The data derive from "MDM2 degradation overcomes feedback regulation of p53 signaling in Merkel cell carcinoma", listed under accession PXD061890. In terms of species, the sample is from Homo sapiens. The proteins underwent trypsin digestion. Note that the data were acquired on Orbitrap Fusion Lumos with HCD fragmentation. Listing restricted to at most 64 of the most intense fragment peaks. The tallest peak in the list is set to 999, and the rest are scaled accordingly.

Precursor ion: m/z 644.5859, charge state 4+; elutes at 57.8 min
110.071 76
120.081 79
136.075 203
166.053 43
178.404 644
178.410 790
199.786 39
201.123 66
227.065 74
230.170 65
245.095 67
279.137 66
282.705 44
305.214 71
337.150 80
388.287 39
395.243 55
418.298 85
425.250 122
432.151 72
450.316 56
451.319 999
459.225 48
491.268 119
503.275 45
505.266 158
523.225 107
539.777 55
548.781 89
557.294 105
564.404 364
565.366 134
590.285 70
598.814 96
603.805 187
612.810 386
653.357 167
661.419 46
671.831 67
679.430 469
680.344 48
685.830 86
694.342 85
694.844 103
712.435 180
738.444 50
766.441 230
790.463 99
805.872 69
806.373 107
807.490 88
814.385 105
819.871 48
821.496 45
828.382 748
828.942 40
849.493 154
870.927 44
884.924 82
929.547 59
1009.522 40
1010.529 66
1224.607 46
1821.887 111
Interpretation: (+304.21)-LFFHC(+57.02)SQYNGN(-17.03)LQDLK(+304.21)
P(correct): 0.35
Other contenders: (+304.21)-LFFHC(+57.02)SQYN(-17.03)GNLQDLK(+304.21) (0.35); something unlisted (0.30)
Positional isomers that this scan does not fully resolve.
Neutral mass: 2574.314 Da
Assignments for the leading candidate: imm. H (110.071); imm. F (120.081); imm. Y (136.075); y2++ (282.705); whole tag (305.214); y4-H2O++ (395.243); b1 (418.298); b4++ (425.250); YNGN(-17.03) internal (432.151); y1 (451.319); b5++ (505.266); b6-H2O++ (539.777); b6++ (548.781); y2 (564.404); b2 (565.366); b7-H2O++ (603.805); b7++ (612.810); y3-H2O (661.419); y3 (679.430); b8-NH3++ (685.830); b8++ (694.342); b8++ 13C (694.844); b3 (712.435); y4-NH3 (790.463); y4 (807.490); b11-NH3++ (819.871); a4 (821.496); b11++ (828.382); b4 (849.493); b12++ (884.924); b5 (1009.522); b7 (1224.607)